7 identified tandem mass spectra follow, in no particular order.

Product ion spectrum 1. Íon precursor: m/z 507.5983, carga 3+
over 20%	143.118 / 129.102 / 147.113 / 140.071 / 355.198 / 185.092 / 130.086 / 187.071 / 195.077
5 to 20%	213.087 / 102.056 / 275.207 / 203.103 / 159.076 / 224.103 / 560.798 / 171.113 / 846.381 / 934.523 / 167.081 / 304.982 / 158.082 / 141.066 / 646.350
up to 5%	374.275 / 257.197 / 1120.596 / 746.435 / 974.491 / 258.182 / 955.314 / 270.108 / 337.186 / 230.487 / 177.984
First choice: ETGIGESTKDEVKK
Match probability: 0.90
Alternatives: n/a
Formula: C63H109N17O26
Bonds covered: 6 of 13
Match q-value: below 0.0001
Precursor neutral mass: 1519.773 Da
Peak assignments:
* 102.056 = a1
* 129.102 = y1-H2O
* 130.086 = y1-NH3
* 147.113 = y1
* 203.103 = a2
* 213.087 = b2-H2O
* 257.197 = y2-H2O
* 258.182 = y2-NH3
* 270.108 = b3-H2O
* 275.207 = y2
* 374.275 = y3
* 560.798 = y10++
* 746.435 = y6
* 934.523 = y8
* 1120.596 = y10

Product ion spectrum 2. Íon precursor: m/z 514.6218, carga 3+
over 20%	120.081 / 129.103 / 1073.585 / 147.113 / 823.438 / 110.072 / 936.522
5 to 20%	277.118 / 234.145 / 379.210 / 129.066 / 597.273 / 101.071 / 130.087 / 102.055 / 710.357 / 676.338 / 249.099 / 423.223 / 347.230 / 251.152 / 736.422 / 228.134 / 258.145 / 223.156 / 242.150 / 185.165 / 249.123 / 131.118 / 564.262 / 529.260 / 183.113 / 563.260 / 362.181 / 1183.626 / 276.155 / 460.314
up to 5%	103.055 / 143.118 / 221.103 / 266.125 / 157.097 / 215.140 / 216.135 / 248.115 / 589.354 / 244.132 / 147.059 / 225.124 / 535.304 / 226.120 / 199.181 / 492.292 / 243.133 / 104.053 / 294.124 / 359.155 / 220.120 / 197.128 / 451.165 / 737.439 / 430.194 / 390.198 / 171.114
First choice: AGVIQHILLC[+71.0371]FEK
Match probability: 0.90
Alternatives: n/a
Precursor neutral mass: 1540.844 Da
Peak assignments:
* 101.071 = a2
* 102.055 = Imm-E
* 110.072 = Imm-H
* 120.081 = Imm-F
* 129.066 = b2
* 129.103 = y1-H2O
* 130.087 = y1-NH3
* 147.113 = y1
* 157.097 = GV internal
* 223.156 = HI-CO internal
* 228.134 = b3
* 242.150 = IQ internal
* 249.123 = FE-CO internal
* 251.152 = HI internal
* 258.145 = y2-H2O
* 266.125 = QH internal
* 276.155 = y2
* 277.118 = FE internal
* 379.210 = IQH internal
* 423.223 = y3
* 451.165 = C[+71.0371]FE internal
* 492.292 = IQHI internal
* 597.273 = y4
* 710.357 = y5
* 823.438 = y6
* 936.522 = y7
* 1073.585 = y8
* 1183.626 = y9-H2O

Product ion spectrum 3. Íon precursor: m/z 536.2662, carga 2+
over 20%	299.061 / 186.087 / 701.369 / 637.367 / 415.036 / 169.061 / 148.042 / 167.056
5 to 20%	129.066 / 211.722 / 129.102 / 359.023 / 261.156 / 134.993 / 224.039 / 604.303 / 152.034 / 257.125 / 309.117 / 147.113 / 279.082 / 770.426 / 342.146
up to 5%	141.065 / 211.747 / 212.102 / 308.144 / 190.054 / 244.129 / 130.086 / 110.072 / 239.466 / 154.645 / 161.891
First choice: GQANPPM(+15.99)VNK
Match probability: 0.99
Alternatives: n/a
Formula: C44H74N14O15S
Bonds covered: 5 of 9
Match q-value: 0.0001
Precursor neutral mass: 1070.518 Da
Peak assignments:
* 129.102 = y1-H2O
* 130.086 = y1-NH3
* 147.113 = y1
* 169.061 = b2-NH3
* 186.087 = b2
* 244.129 = y2-NH3
* 257.125 = b3
* 261.156 = y2
* 342.146 = PPM(+15.99) internal
* 637.367 = y6-CH4SO
* 701.369 = y6

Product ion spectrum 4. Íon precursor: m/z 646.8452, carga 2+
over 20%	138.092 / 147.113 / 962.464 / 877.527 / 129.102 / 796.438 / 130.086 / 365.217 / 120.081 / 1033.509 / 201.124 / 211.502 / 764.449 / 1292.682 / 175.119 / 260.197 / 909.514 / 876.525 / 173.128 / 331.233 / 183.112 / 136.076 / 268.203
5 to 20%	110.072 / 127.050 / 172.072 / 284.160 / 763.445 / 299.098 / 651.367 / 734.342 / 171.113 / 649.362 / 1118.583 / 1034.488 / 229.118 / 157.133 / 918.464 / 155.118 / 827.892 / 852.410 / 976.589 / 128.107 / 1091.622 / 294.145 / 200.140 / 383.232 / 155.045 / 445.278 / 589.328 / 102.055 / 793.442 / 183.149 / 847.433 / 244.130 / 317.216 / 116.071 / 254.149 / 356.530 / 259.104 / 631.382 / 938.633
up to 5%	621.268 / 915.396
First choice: DFRSDLLDAIK
Match probability: 0.99
Alternatives: n/a
Formula: C57H93N15O19
Bonds covered: 7 of 10
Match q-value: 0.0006
Precursor neutral mass: 1291.676 Da
Peak assignments:
* 120.081 = Imm-F
* 129.102 = y1-H2O
* 130.086 = y1-NH3
* 147.113 = y1
* 260.197 = y2
* 331.233 = y3
* 589.328 = y10++
* 621.268 = b5
* 734.342 = b6
* 847.433 = b7
* 962.464 = b8
* 1033.509 = b9
* 1292.682 = parent

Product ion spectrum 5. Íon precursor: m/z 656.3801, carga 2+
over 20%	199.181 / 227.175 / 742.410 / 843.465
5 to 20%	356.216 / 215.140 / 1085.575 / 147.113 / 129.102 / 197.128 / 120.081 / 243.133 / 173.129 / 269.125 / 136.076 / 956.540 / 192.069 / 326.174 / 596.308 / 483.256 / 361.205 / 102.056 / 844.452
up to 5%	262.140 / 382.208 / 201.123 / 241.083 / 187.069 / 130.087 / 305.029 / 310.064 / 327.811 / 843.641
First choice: IIEITPNGIVDK
Match probability: 0.99
Alternatives: n/a
Formula: C59H102N14O19
Bonds covered: 7 of 11
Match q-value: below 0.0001
Precursor neutral mass: 1310.746 Da
Peak assignments:
* 102.056 = Imm-E
* 129.102 = y1-H2O
* 130.087 = y1-NH3
* 147.113 = y1
* 197.128 = IT-H2O internal
* 199.181 = a2
* 215.140 = IT internal
* 227.175 = b2
* 243.133 = IE internal
* 262.140 = y2
* 269.125 = PNG internal
* 356.216 = b3
* 361.205 = y3
* 382.208 = PNGI internal
* 596.308 = PNGIVD internal
* 742.410 = y7
* 843.465 = y8
* 956.540 = y9
* 1085.575 = y10

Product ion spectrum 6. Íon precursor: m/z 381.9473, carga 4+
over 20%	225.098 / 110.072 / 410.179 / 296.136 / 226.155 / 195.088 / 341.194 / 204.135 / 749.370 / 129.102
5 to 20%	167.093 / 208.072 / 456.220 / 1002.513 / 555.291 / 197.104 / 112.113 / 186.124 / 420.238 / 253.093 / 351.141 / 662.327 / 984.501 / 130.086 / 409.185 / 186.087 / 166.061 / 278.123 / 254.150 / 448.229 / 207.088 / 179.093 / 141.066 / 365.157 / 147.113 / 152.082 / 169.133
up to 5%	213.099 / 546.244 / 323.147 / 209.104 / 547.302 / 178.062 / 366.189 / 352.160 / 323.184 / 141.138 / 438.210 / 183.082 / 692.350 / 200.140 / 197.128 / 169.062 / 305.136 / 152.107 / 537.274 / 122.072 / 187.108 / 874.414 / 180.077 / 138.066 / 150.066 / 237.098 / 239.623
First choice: AIESFREYVPEGK
Match probability: 0.90
Alternatives: n/a
Formula: C69H105N17O22
Bonds covered: 4 of 12
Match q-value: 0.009
Precursor neutral mass: 1523.760 Da
Peak assignments:
* 129.102 = y1-H2O
* 130.086 = y1-NH3
* 147.113 = y1
* 167.093 = y3++
* 186.124 = y2-H2O
* 187.108 = y2-NH3
* 204.135 = y2
* 662.327 = y11-NH3++
* 692.350 = y6

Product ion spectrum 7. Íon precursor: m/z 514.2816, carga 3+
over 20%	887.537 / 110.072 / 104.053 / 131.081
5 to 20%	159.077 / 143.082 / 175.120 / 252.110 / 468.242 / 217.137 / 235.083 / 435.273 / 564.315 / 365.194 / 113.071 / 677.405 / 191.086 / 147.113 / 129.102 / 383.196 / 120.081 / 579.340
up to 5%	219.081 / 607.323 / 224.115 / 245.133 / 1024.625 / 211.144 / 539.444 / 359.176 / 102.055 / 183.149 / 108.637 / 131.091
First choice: ASMLNHPLIEFIR
Match probability: 0.99
Alternatives: n/a
Formula: C70H113N19O18S
Bonds covered: 6 of 12
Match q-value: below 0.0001
Precursor neutral mass: 1539.823 Da
Peak assignments:
* 102.055 = Imm-E
* 104.053 = Imm-M
* 110.072 = Imm-H
* 120.081 = Imm-F
* 131.081 = a2
* 159.077 = b2
* 175.120 = y1
* 183.149 = PL-CO internal
* 191.086 = SM-CO internal
* 211.144 = PL internal
* 217.137 = ML-CO internal
* 219.081 = SM internal
* 224.115 = NH-CO internal
* 245.133 = ML internal
* 252.110 = NH internal
* 359.176 = MLN internal
* 365.194 = LNH internal
* 435.273 = y3
* 564.315 = y4
* 677.405 = y5
* 887.537 = y7

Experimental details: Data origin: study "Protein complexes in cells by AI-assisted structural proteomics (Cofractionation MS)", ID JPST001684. Biological source: Bacillus subtilis subsp. subtilis str. 168. The study maps protein–protein interactions in Bacillus subtilis by combining in-cell crosslinking MS, co-fractionation MS and AlphaFold-Multimer structure prediction. In this co-fractionation dataset, lysates of cells crosslinked in vivo with DSSO and of untreated cells (three replicates each) were separated by size exclusion chromatography and fractions analysed by label-free LC-MS/MS to compare co-elution profiles. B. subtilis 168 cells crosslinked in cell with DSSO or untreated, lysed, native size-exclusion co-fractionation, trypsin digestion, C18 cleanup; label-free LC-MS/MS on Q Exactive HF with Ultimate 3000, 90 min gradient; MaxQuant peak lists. Protease used: trypsin.